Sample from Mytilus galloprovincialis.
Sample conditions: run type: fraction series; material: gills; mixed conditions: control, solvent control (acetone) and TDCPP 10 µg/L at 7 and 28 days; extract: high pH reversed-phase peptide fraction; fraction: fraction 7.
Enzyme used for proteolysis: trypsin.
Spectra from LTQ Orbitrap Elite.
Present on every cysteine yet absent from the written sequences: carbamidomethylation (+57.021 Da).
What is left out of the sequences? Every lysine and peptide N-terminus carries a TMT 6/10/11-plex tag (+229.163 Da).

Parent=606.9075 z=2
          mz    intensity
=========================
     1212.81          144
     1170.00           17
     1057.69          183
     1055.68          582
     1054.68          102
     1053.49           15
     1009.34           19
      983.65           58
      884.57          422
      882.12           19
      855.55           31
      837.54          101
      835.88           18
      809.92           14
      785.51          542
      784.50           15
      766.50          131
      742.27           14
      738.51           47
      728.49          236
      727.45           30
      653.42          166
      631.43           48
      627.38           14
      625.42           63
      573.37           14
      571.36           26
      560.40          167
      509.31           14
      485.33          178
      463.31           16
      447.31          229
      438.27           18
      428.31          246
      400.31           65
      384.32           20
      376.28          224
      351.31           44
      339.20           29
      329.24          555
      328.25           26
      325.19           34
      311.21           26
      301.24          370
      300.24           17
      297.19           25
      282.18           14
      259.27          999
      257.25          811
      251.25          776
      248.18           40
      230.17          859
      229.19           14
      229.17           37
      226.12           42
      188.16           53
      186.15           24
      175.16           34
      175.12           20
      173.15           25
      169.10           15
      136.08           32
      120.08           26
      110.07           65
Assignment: VVGPALAK 99%
Molecular formula: C51[13C]8H103N11[15N]2O13
Precursor error: -0.2 ppm
Precursor neutral mass: 1211.800 Da
Fragment ions: y1 376.28, y2 447.31, y3 560.40, y4 631.43, y5 728.49, y6 785.51, y7 884.57, b1 329.24, b2 428.31, b3 485.33, b5 653.42, b6 766.50, b7 837.54, a1 301.24, a2 400.31, a5 625.42, a6 738.51, prec 1212.81, int. GPA 226.12, int. PAL 282.18, int. VGPA 325.19, int. GPAL 339.20, cleaved tag 230.17